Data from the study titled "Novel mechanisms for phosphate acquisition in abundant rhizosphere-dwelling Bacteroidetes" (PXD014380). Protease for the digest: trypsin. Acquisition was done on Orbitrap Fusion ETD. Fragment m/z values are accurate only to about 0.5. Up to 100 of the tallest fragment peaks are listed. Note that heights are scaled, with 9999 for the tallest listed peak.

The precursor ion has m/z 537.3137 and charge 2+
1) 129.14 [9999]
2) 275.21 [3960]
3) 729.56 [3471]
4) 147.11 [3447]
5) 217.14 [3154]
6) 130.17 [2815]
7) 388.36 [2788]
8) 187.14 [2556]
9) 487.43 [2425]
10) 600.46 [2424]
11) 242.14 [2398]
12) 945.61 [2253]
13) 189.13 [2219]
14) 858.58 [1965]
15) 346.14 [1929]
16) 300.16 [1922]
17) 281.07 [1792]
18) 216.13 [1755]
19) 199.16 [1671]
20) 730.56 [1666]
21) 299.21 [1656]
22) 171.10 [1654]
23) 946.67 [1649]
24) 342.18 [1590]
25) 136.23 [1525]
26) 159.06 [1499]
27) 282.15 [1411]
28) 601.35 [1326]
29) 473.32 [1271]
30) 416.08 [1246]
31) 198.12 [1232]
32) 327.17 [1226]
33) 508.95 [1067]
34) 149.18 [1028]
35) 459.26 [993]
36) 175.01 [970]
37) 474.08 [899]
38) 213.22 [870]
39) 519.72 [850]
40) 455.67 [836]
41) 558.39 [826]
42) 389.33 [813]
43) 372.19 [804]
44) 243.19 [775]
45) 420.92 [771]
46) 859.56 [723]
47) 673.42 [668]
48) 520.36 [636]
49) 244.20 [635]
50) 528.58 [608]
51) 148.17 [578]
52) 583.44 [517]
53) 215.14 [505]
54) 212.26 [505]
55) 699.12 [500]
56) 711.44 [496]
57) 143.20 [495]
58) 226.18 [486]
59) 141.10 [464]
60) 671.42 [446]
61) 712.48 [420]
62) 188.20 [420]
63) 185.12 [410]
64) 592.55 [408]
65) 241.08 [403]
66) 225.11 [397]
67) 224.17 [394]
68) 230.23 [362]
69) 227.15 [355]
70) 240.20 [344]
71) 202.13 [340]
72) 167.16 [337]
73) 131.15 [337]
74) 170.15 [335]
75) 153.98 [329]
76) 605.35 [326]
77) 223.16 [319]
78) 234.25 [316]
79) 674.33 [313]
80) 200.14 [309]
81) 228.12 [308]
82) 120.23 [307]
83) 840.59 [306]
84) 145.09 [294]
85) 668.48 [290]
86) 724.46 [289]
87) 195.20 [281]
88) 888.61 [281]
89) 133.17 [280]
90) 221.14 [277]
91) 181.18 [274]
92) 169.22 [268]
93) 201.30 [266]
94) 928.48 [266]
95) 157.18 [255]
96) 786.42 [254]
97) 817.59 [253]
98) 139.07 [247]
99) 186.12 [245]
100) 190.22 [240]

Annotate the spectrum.
ion	m/z
y_1	147.11
y_2	275.21
y_3	388.36
y_4	487.43
y_5	600.46
y_6	729.56
y_7	858.58
y_8	945.61
y_8++	473.32
y_9++	508.95
b_2	129.14
b_3	216.13
y_5-NH3	583.44
y_6-H2O	711.44
y_7-H2O	840.59
b_3-H2O	198.12
b_4-H2O	327.17
y_3 13C	389.33
y_6 13C	730.56
y_7 13C	859.56
y_8 13C	946.67

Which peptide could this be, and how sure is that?
GASEEIVLKK
Probability correct: 99%
Not ruled out: none found

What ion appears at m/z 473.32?
The peak at m/z 473.32 comes from y_8++, that is, the last 8 residues (SEEIVLKK), charge 2+.

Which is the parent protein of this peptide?
Protein GldJ (NU08_1154, A0A444W400, Flavobacterium anhuiense), residues 223 to 232 (shared; other genes: 1).

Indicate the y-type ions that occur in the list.
y1, y2, y3, y4, y5, y6, y7, y8 and y9.

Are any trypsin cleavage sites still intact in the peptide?
1, after K9.